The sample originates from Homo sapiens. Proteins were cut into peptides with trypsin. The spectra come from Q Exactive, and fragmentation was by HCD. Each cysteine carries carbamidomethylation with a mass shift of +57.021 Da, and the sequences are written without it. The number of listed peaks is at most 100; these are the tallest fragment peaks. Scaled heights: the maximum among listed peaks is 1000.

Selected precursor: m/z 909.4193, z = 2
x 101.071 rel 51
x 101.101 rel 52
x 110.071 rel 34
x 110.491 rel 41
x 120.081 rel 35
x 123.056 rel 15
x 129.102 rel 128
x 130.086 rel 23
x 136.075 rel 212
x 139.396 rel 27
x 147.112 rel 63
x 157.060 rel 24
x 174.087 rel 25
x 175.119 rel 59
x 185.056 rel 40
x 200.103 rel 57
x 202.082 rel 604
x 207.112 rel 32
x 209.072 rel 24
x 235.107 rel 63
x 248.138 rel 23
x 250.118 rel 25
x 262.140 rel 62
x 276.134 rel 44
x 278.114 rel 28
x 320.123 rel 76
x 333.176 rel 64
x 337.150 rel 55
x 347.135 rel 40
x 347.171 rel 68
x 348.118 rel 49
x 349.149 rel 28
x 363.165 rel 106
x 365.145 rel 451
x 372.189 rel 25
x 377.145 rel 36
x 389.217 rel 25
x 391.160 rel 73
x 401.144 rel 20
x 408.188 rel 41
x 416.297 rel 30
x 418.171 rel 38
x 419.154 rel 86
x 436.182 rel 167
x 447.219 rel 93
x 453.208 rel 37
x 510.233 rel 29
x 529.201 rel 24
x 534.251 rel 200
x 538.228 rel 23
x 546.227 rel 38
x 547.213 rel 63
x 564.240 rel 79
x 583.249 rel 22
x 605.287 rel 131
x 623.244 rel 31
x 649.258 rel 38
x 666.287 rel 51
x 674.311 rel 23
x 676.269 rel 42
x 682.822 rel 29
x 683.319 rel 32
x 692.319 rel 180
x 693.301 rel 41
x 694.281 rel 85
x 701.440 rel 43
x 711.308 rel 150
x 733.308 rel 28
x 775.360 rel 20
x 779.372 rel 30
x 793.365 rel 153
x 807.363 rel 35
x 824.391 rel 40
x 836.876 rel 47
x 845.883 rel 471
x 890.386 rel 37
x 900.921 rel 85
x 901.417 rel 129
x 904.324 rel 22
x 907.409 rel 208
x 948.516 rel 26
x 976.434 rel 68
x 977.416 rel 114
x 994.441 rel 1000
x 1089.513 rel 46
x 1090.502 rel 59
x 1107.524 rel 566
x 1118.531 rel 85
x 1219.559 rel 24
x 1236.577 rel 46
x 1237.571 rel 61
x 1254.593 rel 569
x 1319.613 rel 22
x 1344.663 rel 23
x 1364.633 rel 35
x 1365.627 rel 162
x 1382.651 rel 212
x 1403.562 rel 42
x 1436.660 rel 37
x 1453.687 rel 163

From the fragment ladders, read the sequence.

The neutral mass calculated from the precursor m/z 909.4193 and charge 2+ is 1816.824 Da.

Here is the y series, read from the C-terminus and starting from water plus a proton (19.018):
y1 147.112: +128.094 = K
y2 262.140: +115.028 = D
y3 333.176: +71.036 = A
y4 447.219: +114.043 = N
y5 534.251: +87.032 = S
y6 605.287: +71.036 = A
y7 692.319: +87.032 = S
y8 793.365: +101.046 = T
y9 907.409: +114.044 = N
y10 994.441: +87.032 = S
y11 1107.524: +113.083 = L/I
y12 1254.593: +147.069 = F
y13 1382.651: +128.058 = Q
y14 1453.687: +71.036 = A
The whole peptide (MH+) lies 364.14 above the last y ion, matching an unread stretch

b ladder, read from the N-terminal end, beginning with a proton (1.007):
b2 202.082: +201.075 = possibly N + S
b3 365.145: +163.063 = Y
b4 436.182: +71.037 = A
b5 564.240: +128.058 = Q
b6 711.308: +147.068 = F
b7 824.391: +113.083 = L/I

Sequence with mass gaps: <gap 201.075>YAQFLSNTSASNADK. L stands for leucine or isoleucine, which have the same mass.

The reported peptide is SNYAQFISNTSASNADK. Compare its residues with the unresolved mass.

SN accounts for the 201.075 gap (calc. 201.075).
Its calculated mass is 1816.823 Da, and the precursor gives 1816.824.

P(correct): 0.99
Matched peaks: 147.11 is y1, 262.14 is y2, 333.18 is y3, 447.22 is y4, 534.25 is y5, 605.29 is y6, 692.32 is y7, 793.37 is y8, 907.41 is y9, 994.44 is y10, 1107.52 is y11, 1254.59 is y12, 1382.65 is y13, 1453.69 is y14, 202.08 is b2, 365.15 is b3, 436.18 is b4, 564.24 is b5, 711.31 is b6, 824.39 is b7, 129.10 is y1-H2O, 130.09 is y1-NH3, 674.31 is y7-H2O, 775.36 is y8-H2O, 890.39 is y9-NH3, 976.43 is y10-H2O, 977.42 is y10-NH3, 1089.51 is y11-H2O, 1090.50 is y11-NH3, 1236.58 is y12-H2O, 1237.57 is y12-NH3, 1364.63 is y13-H2O, 1365.63 is y13-NH3, 682.82 is y13-H2O²⁺, 683.32 is y13-NH3²⁺, 1436.66 is y14-NH3, 185.06 is b2-NH3, 347.14 is b3-H2O, 348.12 is b3-NH3, 418.17 is b4-H2O, 419.15 is b4-NH3, 546.23 is b5-H2O, 547.21 is b5-NH3, 693.30 is b6-H2O, 694.28 is b6-NH3, 807.36 is b7-NH3, 174.09 is a2, 337.15 is a3, 408.19 is a4, 200.10 is int(AQ), 207.11 is int(YA-CO), 235.11 is int(YA), 248.14 is int(QF-CO), 250.12 is int(NY-CO), 276.13 is int(QF), 278.11 is int(NY), 347.17 is int(AQF), 349.15 is int(NYA), 363.17 is int(YAQ), 389.22 is int(QFI), 510.23 is int(YAQF), 101.07 is imm. Q, 120.08 is imm. F, 136.08 is imm. Y
Probably mixed in: FFGYCNDVDRELRK, 2+, precursor 909.93. Ions: 416.30 is y3, 701.44 is y5, 904.32 is b7, 1403.56 is b11